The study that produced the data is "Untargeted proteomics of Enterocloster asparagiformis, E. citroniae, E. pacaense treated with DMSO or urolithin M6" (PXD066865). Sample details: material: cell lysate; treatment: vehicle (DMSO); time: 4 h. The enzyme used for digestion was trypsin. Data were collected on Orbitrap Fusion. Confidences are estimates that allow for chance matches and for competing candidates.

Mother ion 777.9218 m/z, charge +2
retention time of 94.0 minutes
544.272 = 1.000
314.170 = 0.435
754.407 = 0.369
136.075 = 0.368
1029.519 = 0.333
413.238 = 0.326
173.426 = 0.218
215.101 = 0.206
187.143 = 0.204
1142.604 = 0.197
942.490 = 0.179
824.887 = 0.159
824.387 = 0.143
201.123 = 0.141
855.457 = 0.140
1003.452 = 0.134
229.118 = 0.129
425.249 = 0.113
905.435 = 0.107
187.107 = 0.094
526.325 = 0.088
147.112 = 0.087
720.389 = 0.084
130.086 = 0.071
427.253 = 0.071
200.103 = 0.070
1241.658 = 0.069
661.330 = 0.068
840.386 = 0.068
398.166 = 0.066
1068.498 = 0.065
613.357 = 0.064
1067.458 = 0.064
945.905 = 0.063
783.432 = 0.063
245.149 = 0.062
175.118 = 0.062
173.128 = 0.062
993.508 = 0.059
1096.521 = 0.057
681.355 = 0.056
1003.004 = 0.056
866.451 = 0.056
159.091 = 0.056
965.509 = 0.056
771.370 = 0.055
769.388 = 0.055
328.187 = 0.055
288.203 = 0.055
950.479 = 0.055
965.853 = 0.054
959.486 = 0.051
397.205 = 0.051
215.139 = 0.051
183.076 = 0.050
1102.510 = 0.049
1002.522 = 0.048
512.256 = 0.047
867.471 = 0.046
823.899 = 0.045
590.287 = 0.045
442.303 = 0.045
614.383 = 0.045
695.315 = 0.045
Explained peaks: y5 at 544.272, b3 at 314.170, y7 at 754.407, y10 at 1029.519, b4 at 413.238, b2 at 215.101, y11 at 1142.604, y9 at 942.490, int(LS) at 201.123, y8 at 855.457, a2 at 187.107, b5 at 526.325, y1 at 147.112, y1-NH3 at 130.086, y12 at 1241.658, int(PGNE) at 398.166, b6 at 613.357, b8-H2O at 783.432, int(LS-CO) at 173.128
Rank 1: DVVVLSSTPIPGNEK, probability 0.99
Precursor error: -0.7 ppm
Bonds covered: 9 of 14
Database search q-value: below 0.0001
Precursor neutral mass: 1553.829 Da
Order taken from the database: D1-V2, P9-I10, P11-E14